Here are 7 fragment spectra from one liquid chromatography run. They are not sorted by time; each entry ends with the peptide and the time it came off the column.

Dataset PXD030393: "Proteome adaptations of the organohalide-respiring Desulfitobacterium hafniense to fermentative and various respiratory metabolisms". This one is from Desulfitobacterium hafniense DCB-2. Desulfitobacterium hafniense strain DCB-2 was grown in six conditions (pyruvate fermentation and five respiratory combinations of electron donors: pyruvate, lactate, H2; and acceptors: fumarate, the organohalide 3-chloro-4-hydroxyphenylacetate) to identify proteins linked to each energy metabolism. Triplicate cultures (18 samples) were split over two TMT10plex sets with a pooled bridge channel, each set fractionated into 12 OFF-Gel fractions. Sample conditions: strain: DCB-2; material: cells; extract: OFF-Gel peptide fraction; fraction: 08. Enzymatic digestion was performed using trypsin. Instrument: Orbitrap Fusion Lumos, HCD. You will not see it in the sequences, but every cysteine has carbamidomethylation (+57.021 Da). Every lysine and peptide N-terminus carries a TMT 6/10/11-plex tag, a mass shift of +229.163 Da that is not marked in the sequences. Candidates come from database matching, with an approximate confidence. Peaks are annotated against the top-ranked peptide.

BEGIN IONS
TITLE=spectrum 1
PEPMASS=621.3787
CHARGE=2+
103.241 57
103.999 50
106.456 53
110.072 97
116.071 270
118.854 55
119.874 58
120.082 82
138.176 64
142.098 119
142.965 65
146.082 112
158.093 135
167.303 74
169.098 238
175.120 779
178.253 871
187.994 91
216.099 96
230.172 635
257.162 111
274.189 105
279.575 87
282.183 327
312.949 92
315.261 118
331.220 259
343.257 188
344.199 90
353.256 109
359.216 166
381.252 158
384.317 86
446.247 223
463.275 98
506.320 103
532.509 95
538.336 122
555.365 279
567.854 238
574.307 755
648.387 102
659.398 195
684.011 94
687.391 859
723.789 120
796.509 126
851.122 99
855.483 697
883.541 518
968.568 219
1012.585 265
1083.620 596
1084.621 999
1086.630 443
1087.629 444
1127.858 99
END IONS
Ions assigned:
| m/z | ion |
|---|---|
| 175.120 | y1 +R |
| 274.189 | y2 +V |
| 555.365 | y5 +PAL |
| 796.509 | y7 +QL |
| 883.541 | y8 +S |
| 359.216 | b1 +E |
| 446.247 | b2 +S |
| 574.307 | b3 +Q |
| 687.391 | b4 +L |
| 855.483 | b6 +PA |
| 968.568 | b7 +L |
| 158.093 | y1-NH3 |
| 257.162 | y2-NH3 |
| 538.336 | y5-NH3 |
| 331.220 | a1 |
| 659.398 | a4 |
| 282.183 | int. LPA |
| 381.252 | int. PALV |
| 230.172 | tag ion |
Candidates, best first: {"ESQLPALVR": 0.99}
Recorded at 80.5 min

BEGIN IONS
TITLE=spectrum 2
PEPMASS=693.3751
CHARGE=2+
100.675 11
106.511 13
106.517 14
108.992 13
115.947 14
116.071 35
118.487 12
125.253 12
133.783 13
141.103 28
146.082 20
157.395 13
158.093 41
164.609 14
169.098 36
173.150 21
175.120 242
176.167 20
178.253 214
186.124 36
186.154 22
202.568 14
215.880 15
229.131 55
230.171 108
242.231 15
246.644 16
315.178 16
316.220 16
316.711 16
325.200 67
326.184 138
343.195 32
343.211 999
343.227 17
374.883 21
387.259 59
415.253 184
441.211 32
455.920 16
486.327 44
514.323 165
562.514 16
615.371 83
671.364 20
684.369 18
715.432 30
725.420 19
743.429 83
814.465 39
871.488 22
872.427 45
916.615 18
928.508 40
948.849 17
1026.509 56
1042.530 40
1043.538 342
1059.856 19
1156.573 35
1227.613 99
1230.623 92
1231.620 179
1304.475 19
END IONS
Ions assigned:
| m/z | ion |
|---|---|
| 175.120 | y1 +R |
| 343.211 | y3 +PA |
| 872.427 | y9 |
| 1042.530 | y11 +AV |
| 415.253 | b2 +NA |
| 514.323 | b3 +V |
| 615.371 | b4 +T |
| 743.429 | b5 +Q |
| 814.465 | b6 +A |
| 871.488 | b7 +G |
| 928.508 | b8 +G |
| 1043.538 | b9 +D |
| 158.093 | y1-NH3 |
| 229.131 | y2-NH3 |
| 325.200 | y3-H2O |
| 326.184 | y3-NH3 |
| 441.211 | y4-NH3 |
| 725.420 | b5-H2O |
| 1026.509 | b9-NH3 |
| 316.220 | a1 |
| 387.259 | a2 |
| 486.327 | a3 |
| 715.432 | a5 |
| 684.369 | precursor-H2O++ |
| 141.103 | int. PA-CO |
| 169.098 | int. PA |
| 230.171 | tag ion |
Candidates, best first: {"NAVTQAGGDPAR": 0.99}
Recorded at 49.2 min

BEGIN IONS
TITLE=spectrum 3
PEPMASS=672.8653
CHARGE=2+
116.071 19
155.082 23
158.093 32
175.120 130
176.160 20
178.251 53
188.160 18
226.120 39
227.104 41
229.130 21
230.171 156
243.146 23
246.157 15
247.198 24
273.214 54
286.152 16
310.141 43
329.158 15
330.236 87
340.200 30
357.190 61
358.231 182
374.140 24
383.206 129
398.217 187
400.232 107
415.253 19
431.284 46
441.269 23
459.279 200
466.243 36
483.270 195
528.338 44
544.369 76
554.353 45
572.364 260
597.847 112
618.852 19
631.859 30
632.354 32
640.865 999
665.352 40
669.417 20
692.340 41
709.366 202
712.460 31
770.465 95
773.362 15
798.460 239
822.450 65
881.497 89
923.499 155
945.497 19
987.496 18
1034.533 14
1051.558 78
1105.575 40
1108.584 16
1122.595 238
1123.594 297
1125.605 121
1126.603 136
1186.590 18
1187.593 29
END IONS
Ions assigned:
| m/z | ion |
|---|---|
| 175.120 | y1 +R |
| 246.157 | y2 +A |
| 400.232 | y4 +PG |
| 773.362 | y7 +PEM[+15.9949] |
| 987.496 | y9 +TL |
| 358.231 | b1 +Q |
| 459.279 | b2 +T |
| 572.364 | b3 +L |
| 669.417 | b4 +P |
| 798.460 | b5 +E |
| 945.497 | b6 +M[+15.9949] |
| 158.093 | y1-NH3 |
| 229.130 | y2-NH3 |
| 286.152 | y3-NH3 |
| 383.206 | y4-NH3 |
| 483.270 | y5-CH4SO |
| 709.366 | y7-CH4SO |
| 822.450 | y8-CH4SO |
| 923.499 | y9-CH4SO |
| 441.269 | b2-H2O |
| 554.353 | b3-H2O |
| 881.497 | b6-CH4SO |
| 330.236 | a1 |
| 431.284 | a2 |
| 544.369 | a3 |
| 770.465 | a5 |
| 640.865 | precursor-CH4SO++ |
| 226.120 | int. PGA |
| 374.140 | int. PEM[+15.9949] |
| 230.171 | tag ion |
Candidates, best first: {"QTLPEM[+15.9949]PGAR": 0.99}
Recorded at 58.1 min

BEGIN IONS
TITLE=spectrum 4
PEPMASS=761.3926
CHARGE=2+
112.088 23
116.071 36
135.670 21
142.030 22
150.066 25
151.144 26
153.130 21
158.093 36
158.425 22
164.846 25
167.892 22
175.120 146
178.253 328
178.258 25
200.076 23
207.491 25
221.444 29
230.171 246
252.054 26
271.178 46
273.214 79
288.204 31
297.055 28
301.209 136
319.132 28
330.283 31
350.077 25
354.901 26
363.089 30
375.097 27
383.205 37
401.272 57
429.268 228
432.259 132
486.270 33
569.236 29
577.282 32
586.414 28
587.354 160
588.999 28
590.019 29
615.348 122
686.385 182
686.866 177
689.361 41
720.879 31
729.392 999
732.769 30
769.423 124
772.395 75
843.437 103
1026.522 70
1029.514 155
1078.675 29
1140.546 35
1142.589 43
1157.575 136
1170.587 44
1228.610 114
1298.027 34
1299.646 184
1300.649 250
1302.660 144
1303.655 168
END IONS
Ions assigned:
| m/z | ion |
|---|---|
| 175.120 | y1 +R |
| 288.204 | y2 +L |
| 432.259 | y4 +GS |
| 689.361 | y6 +QE |
| 301.209 | b1 +A |
| 429.268 | b2 +Q |
| 615.348 | b3 +W |
| 686.385 | b4 +A |
| 158.093 | y1-NH3 |
| 271.178 | y2-NH3 |
| 772.395 | y7-CH4SO |
| 843.437 | y8-CH4SO |
| 1029.514 | y9-CH4SO |
| 1157.575 | y10-CH4SO |
| 769.423 | b5-CH4SO |
| 1026.522 | b7-CH4SO |
| 1170.587 | b9-CH4SO |
| 273.214 | a1 |
| 401.272 | a2 |
| 587.354 | a3 |
| 729.392 | precursor-CH4SO++ |
| 112.088 | immonium R-NH3 |
| 230.171 | tag ion |
Candidates, best first: {"AQWAM[+15.9949]QEGSLR": 0.99}
Recorded at 69.3 min

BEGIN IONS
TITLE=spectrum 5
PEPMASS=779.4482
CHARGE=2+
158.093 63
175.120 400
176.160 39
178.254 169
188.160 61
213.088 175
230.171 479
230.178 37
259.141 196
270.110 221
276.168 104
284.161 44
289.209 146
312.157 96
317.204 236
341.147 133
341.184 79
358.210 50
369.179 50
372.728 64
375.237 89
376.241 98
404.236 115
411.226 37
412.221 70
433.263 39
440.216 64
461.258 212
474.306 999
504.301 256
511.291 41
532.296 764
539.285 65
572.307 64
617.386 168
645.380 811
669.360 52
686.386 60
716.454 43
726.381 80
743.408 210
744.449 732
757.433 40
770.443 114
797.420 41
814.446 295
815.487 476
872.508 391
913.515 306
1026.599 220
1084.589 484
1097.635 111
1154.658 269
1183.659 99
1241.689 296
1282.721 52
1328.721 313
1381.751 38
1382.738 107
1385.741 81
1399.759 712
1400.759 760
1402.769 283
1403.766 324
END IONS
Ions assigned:
| m/z | ion |
|---|---|
| 175.120 | y1 +R |
| 276.168 | y2 +T |
| 375.237 | y3 +V |
| 474.306 | y4 +V |
| 686.386 | y6 +PD |
| 743.408 | y7 +G |
| 814.446 | y8 +A |
| 913.515 | y9 +V |
| 1026.599 | y10 +I |
| 1097.635 | y11 +A |
| 1154.658 | y12 +G |
| 1241.689 | y13 +S |
| 317.204 | b1 +S |
| 404.236 | b2 +S |
| 461.258 | b3 +G |
| 532.296 | b4 +A |
| 645.380 | b5 +I |
| 744.449 | b6 +V |
| 815.487 | b7 +A |
| 872.508 | b8 +G |
| 1084.589 | b10 +PD |
| 1183.659 | b11 +V |
| 1282.721 | b12 +V |
| 158.093 | y1-NH3 |
| 259.141 | y2-NH3 |
| 358.210 | y3-NH3 |
| 572.307 | y5-NH3 |
| 669.360 | y6-NH3 |
| 726.381 | y7-NH3 |
| 797.420 | y8-NH3 |
| 289.209 | a1 |
| 376.241 | a2 |
| 433.263 | a3 |
| 504.301 | a4 |
| 617.386 | a5 |
| 716.454 | a6 |
| 770.443 | precursor-H2O++ |
| 213.088 | int. PD |
| 270.110 | int. GPD |
| 312.157 | int. PDV |
| 341.147 | int. AGPD |
| 369.179 | int. GPDV |
| 411.226 | int. PDVV |
| 230.171 | tag ion |
Candidates, best first: {"SSGAIVAGPDVVTR": 0.99}
Recorded at 74.6 min

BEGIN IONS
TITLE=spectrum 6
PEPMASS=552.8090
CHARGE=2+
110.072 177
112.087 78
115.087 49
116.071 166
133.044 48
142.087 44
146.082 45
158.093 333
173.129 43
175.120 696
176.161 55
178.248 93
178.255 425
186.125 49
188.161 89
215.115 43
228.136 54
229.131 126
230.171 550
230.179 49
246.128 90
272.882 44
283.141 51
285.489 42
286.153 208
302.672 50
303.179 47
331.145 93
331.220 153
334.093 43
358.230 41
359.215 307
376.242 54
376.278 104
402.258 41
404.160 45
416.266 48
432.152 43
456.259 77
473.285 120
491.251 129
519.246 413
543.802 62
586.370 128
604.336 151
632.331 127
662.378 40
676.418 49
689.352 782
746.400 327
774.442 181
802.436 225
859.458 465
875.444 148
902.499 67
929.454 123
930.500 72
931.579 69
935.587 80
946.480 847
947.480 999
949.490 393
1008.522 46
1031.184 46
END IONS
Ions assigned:
| m/z | ion |
|---|---|
| 175.120 | y1 +R |
| 303.179 | y3 +GA |
| 416.266 | y4 +L |
| 473.285 | y5 +G |
| 586.370 | y6 +I |
| 746.400 | y7 +C |
| 359.215 | b1 +E |
| 519.246 | b2 +C |
| 632.331 | b3 +I |
| 689.352 | b4 +G |
| 802.436 | b5 +L |
| 859.458 | b6 +G |
| 930.500 | b7 +A |
| 158.093 | y1-NH3 |
| 229.131 | y2-NH3 |
| 286.153 | y3-NH3 |
| 456.259 | y5-NH3 |
| 331.220 | a1 |
| 491.251 | a2 |
| 604.336 | a3 |
| 774.442 | a5 |
| 902.499 | a7 |
| 543.802 | precursor-H2O++ |
| 228.136 | int. GLG |
| 331.145 | int. CIG |
| 112.087 | immonium R-NH3 |
| 133.044 | immonium C(cam) |
| 230.171 | tag ion |
Candidates, best first: {"ECIGLGAR": 0.99}
Recorded at 66.0 min

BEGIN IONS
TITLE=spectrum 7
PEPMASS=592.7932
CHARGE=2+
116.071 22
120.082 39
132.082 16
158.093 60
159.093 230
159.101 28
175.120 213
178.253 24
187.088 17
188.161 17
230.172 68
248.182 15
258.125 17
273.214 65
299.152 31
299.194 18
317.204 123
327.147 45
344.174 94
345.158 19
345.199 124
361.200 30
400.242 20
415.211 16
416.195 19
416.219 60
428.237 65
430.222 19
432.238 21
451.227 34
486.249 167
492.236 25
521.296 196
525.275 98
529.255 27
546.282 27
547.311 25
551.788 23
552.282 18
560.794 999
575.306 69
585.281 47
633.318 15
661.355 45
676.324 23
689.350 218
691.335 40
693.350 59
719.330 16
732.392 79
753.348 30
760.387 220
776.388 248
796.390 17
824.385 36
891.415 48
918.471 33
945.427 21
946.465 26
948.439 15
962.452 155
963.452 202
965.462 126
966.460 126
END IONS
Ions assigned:
| m/z | ion |
|---|---|
| 175.120 | y1 +R |
| 361.200 | y2 +W |
| 432.238 | y3 +A |
| 546.282 | y4 +N |
| 693.350 | y5 +F |
| 345.199 | b1 +D |
| 492.236 | b2 +M[+15.9949] |
| 753.348 | b4 +FN |
| 824.385 | b5 +A |
| 158.093 | y1-NH3 |
| 344.174 | y2-NH3 |
| 415.211 | y3-NH3 |
| 529.255 | y4-NH3 |
| 676.324 | y5-NH3 |
| 776.388 | y6-CH4SO |
| 428.237 | b2-CH4SO |
| 575.306 | b3-CH4SO |
| 689.350 | b4-CH4SO |
| 760.387 | b5-CH4SO |
| 946.465 | b6-CH4SO |
| 317.204 | a1 |
| 796.390 | a5 |
| 560.794 | precursor-CH4SO++ |
| 120.082 | immonium F |
| 159.093 | immonium W |
| 230.172 | tag ion |
Candidates, best first: {"DM[+15.9949]FNAWR": 0.99}
Recorded at 74.9 min